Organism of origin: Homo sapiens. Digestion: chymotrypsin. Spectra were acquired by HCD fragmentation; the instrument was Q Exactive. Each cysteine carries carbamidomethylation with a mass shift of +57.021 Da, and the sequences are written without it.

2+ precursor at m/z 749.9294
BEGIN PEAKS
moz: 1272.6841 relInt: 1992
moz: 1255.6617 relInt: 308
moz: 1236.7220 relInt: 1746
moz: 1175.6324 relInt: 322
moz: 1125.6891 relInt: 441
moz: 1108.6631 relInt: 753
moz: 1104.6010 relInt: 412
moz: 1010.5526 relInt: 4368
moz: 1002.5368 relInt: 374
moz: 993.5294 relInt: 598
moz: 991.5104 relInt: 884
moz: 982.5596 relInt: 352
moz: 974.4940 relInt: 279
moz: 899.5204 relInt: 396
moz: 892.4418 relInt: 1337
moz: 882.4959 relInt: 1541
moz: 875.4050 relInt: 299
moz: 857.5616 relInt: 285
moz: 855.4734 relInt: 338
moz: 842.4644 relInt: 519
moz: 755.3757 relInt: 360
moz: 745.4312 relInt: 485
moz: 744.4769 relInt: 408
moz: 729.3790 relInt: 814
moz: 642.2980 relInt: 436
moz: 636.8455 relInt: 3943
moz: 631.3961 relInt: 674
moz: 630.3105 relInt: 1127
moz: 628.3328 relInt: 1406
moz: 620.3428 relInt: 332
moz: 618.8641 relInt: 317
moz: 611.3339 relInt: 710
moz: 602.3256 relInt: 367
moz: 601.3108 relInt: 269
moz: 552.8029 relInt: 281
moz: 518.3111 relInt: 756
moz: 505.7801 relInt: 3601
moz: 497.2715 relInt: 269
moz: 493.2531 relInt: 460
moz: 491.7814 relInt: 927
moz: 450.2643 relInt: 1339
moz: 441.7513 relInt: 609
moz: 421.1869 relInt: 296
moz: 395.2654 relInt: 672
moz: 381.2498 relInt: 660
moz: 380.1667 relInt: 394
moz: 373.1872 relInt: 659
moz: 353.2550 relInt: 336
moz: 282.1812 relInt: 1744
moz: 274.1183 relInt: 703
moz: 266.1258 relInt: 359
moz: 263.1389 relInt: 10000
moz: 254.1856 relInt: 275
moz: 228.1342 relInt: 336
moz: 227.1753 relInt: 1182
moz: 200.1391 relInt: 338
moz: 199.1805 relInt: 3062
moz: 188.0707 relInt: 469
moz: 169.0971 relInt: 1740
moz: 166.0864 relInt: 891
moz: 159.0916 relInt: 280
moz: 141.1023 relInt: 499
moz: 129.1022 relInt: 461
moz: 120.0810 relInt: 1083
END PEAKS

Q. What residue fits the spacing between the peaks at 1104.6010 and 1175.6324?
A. The separation is 71.0314, consistent with alanine (A) at residue mass 71.0371.

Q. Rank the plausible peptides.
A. LLPAIVHINHQPF (high)

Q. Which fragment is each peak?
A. 120.0810 [F immonium]; 141.1023 [internal-PA-CO]; 166.0864 [y1]; 169.0971 [internal-PA]; 199.1805 [a2]; 200.1391 [internal-IN-CO]; 227.1753 [b2]; 228.1342 [internal-IN]; 263.1389 [y2]; 266.1258 [internal-HQ]; 282.1812 [internal-LPA]; 373.1872 [y3-H2O]; 380.1667 [internal-NHQ]; 381.2498 [internal-PAIV]; 395.2654 [b4]; 493.2531 [internal-INHQ]; 518.3111 [internal-PAIVH]; 552.8029 [y9++]; 618.8641 [b11++]; 628.3328 [y11-NH3++]; 631.3961 [internal-PAIVHI]; 636.8455 [y11++]; 642.2980 [y5]; 744.4769 [b7]; 857.5616 [b8]; 892.4418 [y7]; 991.5104 [y8]; 1104.6010 [y9]; 1108.6631 [b10]; 1175.6324 [y10]; 1236.7220 [b11]; 1255.6617 [y11-NH3]; 1272.6841 [y11]

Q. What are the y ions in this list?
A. y1, y2, y5, y7, y8, y9, y10 and y11.

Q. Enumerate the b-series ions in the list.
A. b2, b4, b7, b8, b10 and b11.

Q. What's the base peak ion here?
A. The identity of the m/z 263.1389 peak is y2: the last 2 residues (PF), charge 1+.